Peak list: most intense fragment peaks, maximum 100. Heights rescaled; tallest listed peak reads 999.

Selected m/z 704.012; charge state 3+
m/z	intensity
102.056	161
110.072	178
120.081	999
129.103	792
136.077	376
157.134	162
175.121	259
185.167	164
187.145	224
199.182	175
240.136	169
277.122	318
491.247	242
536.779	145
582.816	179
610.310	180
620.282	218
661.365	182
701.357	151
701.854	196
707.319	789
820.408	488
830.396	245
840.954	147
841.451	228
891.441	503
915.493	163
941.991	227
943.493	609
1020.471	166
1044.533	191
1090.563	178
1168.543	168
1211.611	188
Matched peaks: y1 = 175.121, y4 = 491.247, y5 = 620.282, y6 = 707.319, y7 = 820.408, y8 = 891.441, y9 = 1020.471, b7 = 830.396, b8 = 943.493, b9 = 1090.563, b10^2+ = 610.310, b9-H2O^2+ = 536.779, a8 = 915.493, FE internal = 277.122, immonium E = 102.056, immonium F = 120.081
Peptide: SRQELDTLFEALSENMAR
Reliability: strong
Close rivals: none
Molecular formula: C88H144N26O32S | Cleavages seen: 9 of 17 | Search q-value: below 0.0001 | Source protein: Exodeoxyribonuclease 7 large subunit (xseA, A0A8S0W3Z2) | Location: 313-330

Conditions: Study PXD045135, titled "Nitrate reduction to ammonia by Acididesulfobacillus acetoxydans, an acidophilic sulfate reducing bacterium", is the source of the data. The sample is from Acididesulfobacillus acetoxydans. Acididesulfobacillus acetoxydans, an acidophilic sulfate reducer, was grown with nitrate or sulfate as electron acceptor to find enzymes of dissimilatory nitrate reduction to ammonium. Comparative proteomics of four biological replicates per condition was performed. Experimental condition: strain: DSM 29876; material: cells; medium: anoxic basal medium with glycerol and yeast extract; time: mid-exponential phase; treatment: nitrate as electron acceptor (20 mM nitrate). The protease used was trypsin. Run on Orbitrap Exploris 480, fragmented with HCD.